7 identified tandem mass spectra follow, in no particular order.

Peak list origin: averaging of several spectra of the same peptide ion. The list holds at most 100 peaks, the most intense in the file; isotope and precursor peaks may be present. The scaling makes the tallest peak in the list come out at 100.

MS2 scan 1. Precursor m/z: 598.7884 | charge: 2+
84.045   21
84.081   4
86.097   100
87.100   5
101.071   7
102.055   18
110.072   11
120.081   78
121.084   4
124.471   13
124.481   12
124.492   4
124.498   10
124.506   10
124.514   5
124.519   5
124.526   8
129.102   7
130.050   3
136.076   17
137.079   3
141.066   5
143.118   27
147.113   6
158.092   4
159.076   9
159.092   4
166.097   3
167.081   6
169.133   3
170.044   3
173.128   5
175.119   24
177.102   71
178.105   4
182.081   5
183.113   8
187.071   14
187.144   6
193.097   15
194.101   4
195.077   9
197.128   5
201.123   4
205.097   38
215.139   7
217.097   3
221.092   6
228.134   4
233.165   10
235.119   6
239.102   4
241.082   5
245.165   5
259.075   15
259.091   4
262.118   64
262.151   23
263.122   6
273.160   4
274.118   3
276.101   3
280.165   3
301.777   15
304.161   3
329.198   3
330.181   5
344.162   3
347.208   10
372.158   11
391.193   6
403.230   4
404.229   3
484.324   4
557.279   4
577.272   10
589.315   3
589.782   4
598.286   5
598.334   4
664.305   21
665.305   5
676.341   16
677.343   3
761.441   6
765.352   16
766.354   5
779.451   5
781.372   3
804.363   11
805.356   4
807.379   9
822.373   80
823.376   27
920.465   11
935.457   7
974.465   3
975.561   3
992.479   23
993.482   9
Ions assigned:
* 175.12 = y(1) +R
* 262.15 = y(2) +S
* 391.19 = y(3) +E
* 577.27 = y(4) +W
* 664.31 = y(5) +S
* 765.35 = y(6) +T
* 822.37 = y(7) +G
* 992.48 = y(9) +GL
* 205.10 = b(2) +GF
* 262.12 = b(3) +G
* 158.09 = y(1)-NH3
* 804.36 = y(7)-H2O
* 974.47 = y(9)-H2O
* 177.10 = a(2)
* 589.78 = parent-H2O^2+
* 141.07 = GT-H2O internal
* 159.08 = GT internal
* 228.13 = GLG internal
* 274.12 = SW internal
* 84.05 = E-H2O immonium
* 86.10 = L/I immonium
* 102.06 = E immonium
* 120.08 = F immonium
* 159.09 = W immonium
* 87.10 = L/I immonium iso1
* 121.08 = F immonium iso1
* 178.11 = a(2) iso1
* 263.12 = b(3) iso1
* 665.31 = y(5) iso1
* 766.35 = y(6) iso1
* 805.36 = y(7)-H2O iso1
* 823.38 = y(7) iso1
* 993.48 = y(9) iso1
Top candidate: GFGLGTSWESR
Reliability: very strong, 99%
Elemental formula: C53H77N15O17; Calculated monoisotopic mass: 1195.5622 Da; Protein: Anaerobic ribonucleoside-triphosphate reductase (nrdD, P28903); Species: Escherichia coli; Order not fixed by the main ion series: G1-F2

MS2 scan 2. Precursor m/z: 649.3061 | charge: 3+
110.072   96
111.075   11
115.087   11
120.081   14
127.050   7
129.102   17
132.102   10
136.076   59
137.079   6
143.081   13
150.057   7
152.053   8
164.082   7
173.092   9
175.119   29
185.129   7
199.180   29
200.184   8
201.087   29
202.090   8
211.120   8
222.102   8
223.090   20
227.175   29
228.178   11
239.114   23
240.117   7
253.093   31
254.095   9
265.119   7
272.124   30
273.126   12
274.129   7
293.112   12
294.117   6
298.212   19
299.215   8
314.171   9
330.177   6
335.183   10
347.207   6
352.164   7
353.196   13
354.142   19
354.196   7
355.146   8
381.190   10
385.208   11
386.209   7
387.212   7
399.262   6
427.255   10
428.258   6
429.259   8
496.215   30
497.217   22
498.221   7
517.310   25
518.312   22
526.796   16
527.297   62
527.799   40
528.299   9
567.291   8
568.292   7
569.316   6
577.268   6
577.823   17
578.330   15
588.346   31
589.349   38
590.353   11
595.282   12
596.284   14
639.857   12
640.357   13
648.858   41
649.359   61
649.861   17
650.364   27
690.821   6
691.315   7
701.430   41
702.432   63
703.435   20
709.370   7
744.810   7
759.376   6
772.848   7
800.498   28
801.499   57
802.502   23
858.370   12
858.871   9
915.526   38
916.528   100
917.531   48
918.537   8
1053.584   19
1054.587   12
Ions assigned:
* 132.10 = y(1) +L
* 744.81 = b(14)^2+
* 858.37 = b(16)^2+ +LN
* 110.07 = H immonium
* 136.08 = Y immonium
* 111.08 = H immonium iso1
* 137.08 = Y immonium iso1
* 858.87 = b(16)^2+ iso1
Top candidate: GDYGGYKDDSGVHHLNVL
Reliability: strong, 90%
Elemental formula: C85H124N24O29; Calculated monoisotopic mass: 1944.8966 Da; Protein: 1,4-dihydroxy-2-naphthoyl-CoA synthase (menB, P0ABU0); Species: Escherichia coli; Order not fixed by the main ion series: G1-H14, L15-N16

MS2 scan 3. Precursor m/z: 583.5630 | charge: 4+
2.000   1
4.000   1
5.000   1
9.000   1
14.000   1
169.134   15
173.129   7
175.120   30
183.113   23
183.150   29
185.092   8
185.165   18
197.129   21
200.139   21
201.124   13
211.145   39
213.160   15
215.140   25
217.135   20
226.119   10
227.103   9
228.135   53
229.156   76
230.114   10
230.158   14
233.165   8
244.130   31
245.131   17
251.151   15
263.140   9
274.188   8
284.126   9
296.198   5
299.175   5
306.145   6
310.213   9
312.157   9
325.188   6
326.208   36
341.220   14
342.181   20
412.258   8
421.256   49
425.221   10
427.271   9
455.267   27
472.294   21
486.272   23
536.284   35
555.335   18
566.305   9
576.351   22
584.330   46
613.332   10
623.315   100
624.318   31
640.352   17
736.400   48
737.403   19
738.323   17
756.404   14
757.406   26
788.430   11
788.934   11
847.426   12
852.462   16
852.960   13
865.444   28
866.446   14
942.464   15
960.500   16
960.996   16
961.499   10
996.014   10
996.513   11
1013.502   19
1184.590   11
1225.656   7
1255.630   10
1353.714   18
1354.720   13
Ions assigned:
* 175.12 = y(1) +R
* 274.19 = y(2) +V
* 421.26 = y(3) +F
* 536.28 = y(4) +D
* 623.32 = y(5) +S
* 736.40 = y(6) +L
* 865.44 = y(7) +E
* 788.43 = y(14)^2+
* 852.46 = y(15)^2+ +Q
* 960.50 = y(17)^2+ +SE
* 996.01 = y(18)^2+ +A
* 228.14 = b(3) +GAV
* 341.22 = b(4) +L
* 412.26 = b(5) +A
* 1225.66 = b(12)
* 613.33 = b(12)^2+
* 1353.71 = b(14) +AG
* 847.43 = y(7)-H2O
* 200.14 = a(3)
* 173.13 = LS-CO internal
* 183.11 = LS-H2O internal
* 185.17 = VL-CO internal
* 201.12 = LS internal
* 213.16 = VL internal
* 624.32 = y(5) iso1
* 737.40 = y(6) iso1
* 788.93 = y(14)^2+ iso1
* 852.96 = y(15)^2+ iso1
* 866.45 = y(7) iso1
* 961.00 = y(17)^2+ iso1
* 961.50 = y(17)^2+ iso2
* 996.51 = y(18)^2+ iso1
* 1354.72 = b(14) iso1
Top candidate: GAVLASEQALREAGIELSDFVR
Reliability: very strong, 99%
Elemental formula: C101H167N29O34; Calculated monoisotopic mass: 2330.2230 Da; Protein: NH(3)-dependent NAD(+) synthetase (nadE, P18843); Species: Escherichia coli; Order not fixed by the main ion series: G1-V3, S6-E7, A9-E12, A13-G14

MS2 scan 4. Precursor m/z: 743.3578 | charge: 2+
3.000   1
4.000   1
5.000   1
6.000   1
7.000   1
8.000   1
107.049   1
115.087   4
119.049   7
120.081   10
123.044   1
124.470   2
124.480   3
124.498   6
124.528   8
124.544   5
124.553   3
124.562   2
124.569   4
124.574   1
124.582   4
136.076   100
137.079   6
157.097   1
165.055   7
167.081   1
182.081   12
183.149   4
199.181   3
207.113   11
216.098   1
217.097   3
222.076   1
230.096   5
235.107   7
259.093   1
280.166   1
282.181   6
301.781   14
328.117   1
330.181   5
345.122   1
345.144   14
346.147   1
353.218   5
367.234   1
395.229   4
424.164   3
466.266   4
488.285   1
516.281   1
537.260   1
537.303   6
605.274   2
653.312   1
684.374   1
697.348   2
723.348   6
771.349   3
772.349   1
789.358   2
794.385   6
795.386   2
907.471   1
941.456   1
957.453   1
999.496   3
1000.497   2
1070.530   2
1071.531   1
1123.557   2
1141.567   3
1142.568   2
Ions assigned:
* 182.08 = y(1) +Y
* 345.14 = y(2) +Y
* 697.35 = y(6)
* 235.11 = b(2) +FS
* 605.27 = b(5) +LPC[Carbamidomethyl]
* 789.36 = b(7) +PS
* 999.50 = b(9) +PL
* 1070.53 = b(10) +A
* 1141.57 = b(11) +A
* 217.10 = b(2)-H2O
* 330.18 = b(3)-H2O
* 771.35 = b(7)-H2O
* 1123.56 = b(11)-H2O
* 207.11 = a(2)
* 282.18 = PLA internal
* 345.12 = C[Carbamidomethyl]PS internal
* 353.22 = PLAA internal
* 395.23 = PSPL internal
* 466.27 = PSPLA internal
* 516.28 = PLAAY internal
* 537.30 = PSPLAA internal
* 120.08 = F immonium
* 136.08 = Y immonium
* 137.08 = Y immonium iso1
* 346.15 = y(2) iso1
* 772.35 = b(7)-H2O iso1
* 1000.50 = b(9) iso1
* 1071.53 = b(10) iso1
* 1142.57 = b(11) iso1
Top candidate: FSLPC[Carbamidomethyl]PSPLAAYY
Reliability: very strong, 99%
Elemental formula: C71H100N14O19S; Calculated monoisotopic mass: 1484.7010 Da; Protein: Anthranilate synthase component 1 (trpE, P00895); Species: Escherichia coli; Order not fixed by the main ion series: F1-S2, L3-C5, P6-S7, P8-L9

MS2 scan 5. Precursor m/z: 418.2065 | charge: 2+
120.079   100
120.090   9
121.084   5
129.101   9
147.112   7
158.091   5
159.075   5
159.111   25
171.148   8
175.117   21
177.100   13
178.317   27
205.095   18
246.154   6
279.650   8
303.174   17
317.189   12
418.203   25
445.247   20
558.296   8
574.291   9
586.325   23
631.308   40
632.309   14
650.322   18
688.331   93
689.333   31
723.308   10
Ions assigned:
* 175.12 = y(1) +R
* 246.15 = y(2) +A
* 317.19 = y(3) +A
* 445.25 = y(4) +Q
* 574.29 = y(5) +E
* 631.31 = y(6) +G
* 688.33 = y(7) +G
* 205.10 = b(2) +FG
* 158.09 = y(1)-NH3
* 177.10 = a(2)
* 418.20 = parent^2+
* 120.08 = F immonium
* 121.08 = F immonium iso1
* 632.31 = y(6) iso1
* 689.33 = y(7) iso1
Top candidate: FGGEQAAR
Reliability: very strong, 99%
Elemental formula: C35H54N12O12; Calculated monoisotopic mass: 834.3984 Da; Protein: Succinate dehydrogenase flavoprotein subunit (sdhA, P0AC41); Species: Escherichia coli; Order not fixed by the main ion series: none

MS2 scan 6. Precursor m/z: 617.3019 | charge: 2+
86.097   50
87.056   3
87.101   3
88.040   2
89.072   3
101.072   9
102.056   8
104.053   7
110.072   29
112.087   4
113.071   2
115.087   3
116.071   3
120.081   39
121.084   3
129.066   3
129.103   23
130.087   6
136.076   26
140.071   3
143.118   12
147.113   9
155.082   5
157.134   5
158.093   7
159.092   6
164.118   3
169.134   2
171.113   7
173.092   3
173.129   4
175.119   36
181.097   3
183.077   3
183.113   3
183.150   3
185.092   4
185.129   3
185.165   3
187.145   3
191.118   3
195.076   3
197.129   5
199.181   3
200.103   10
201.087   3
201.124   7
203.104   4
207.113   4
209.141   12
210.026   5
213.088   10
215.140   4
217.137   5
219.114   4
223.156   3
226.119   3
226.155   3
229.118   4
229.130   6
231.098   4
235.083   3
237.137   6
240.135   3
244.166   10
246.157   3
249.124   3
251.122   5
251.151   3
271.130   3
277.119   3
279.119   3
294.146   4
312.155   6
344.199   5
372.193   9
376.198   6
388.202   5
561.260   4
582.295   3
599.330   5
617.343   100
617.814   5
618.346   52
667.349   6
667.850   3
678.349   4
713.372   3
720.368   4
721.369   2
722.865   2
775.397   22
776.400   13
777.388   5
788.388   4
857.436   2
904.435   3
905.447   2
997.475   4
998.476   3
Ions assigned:
* 175.12 = y(1) +R
* 678.35 = y(6)
* 775.40 = y(7) +P
* 388.20 = y(7)^2+
* 904.44 = y(8) +E
* 231.10 = b(2) +ET
* 158.09 = y(1)-NH3
* 213.09 = b(2)-H2O
* 312.16 = b(3)-H2O
* 102.06 = a(1)
* 203.10 = a(2)
* 226.12 = PGA internal
* 86.10 = L/I immonium
* 104.05 = M immonium
* 112.09 = R-NH3 immonium
* 87.10 = L/I immonium iso1
* 776.40 = y(7) iso1
* 905.45 = y(8) iso1
Top candidate: ETVEPGAMLMR
Reliability: very strong, 99%
Elemental formula: C51H88N14O17S2; Calculated monoisotopic mass: 1232.5893 Da; Order not fixed by the main ion series: E1-T2, G6-M10

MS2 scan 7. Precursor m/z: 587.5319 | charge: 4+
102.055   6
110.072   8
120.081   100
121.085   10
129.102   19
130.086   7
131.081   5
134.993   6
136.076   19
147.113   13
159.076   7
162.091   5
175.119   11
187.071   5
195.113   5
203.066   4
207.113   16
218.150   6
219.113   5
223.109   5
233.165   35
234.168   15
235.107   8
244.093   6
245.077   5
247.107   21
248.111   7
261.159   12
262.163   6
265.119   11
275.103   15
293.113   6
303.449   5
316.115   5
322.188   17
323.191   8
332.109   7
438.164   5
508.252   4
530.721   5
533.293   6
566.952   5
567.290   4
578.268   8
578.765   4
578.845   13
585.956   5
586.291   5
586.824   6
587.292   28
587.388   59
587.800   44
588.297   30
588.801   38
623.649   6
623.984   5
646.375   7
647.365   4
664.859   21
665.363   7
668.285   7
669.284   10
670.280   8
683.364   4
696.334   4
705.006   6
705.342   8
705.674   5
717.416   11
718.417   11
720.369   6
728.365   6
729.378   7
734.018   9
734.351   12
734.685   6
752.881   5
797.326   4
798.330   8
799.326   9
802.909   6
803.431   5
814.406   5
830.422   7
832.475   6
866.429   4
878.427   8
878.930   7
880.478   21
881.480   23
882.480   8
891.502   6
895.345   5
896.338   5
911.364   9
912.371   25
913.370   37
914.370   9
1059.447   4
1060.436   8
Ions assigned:
* 147.11 = y(1) +K
* 218.15 = y(2) +A
* 866.43 = y(8)
* 696.33 = y(13)^2+
* 752.88 = y(14)^2+ +L
* 566.95 = y(16)^3+ +GH
* 878.43 = y(17)^2+ +G
* 623.65 = y(18)^3+ +I
* 705.01 = y(20)^3+ +DE
* 734.02 = y(21)^3+ +S
* 235.11 = b(2) +FS
* 129.10 = y(1)-H2O
* 130.09 = y(1)-NH3
* 207.11 = a(2)
* 332.11 = SDE internal
* 102.06 = E immonium
* 110.07 = H immonium
* 120.08 = F immonium
* 121.09 = F immonium iso1
* 567.29 = y(16)^3+ iso1
* 623.98 = y(18)^3+ iso1
* 705.34 = y(20)^3+ iso1
* 705.67 = y(20)^3+ iso2
* 734.35 = y(21)^3+ iso1
* 734.69 = y(21)^3+ iso2
* 878.93 = y(17)^2+ iso1
Top candidate: FSDEIGGHLMSGHIM[Oxidation]TTAEVAK
Reliability: very strong, 98%
Elemental formula: C100H159N27O34S2; Calculated monoisotopic mass: 2346.0984 Da; Protein: Riboflavin synthase (ribC, P0AFU8); Species: Escherichia coli; Order not fixed by the main ion series: D3-E4, G7-H8, M10-I14, M15-V20

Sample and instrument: organism=Escherichia coli. Fragmentation: HCD.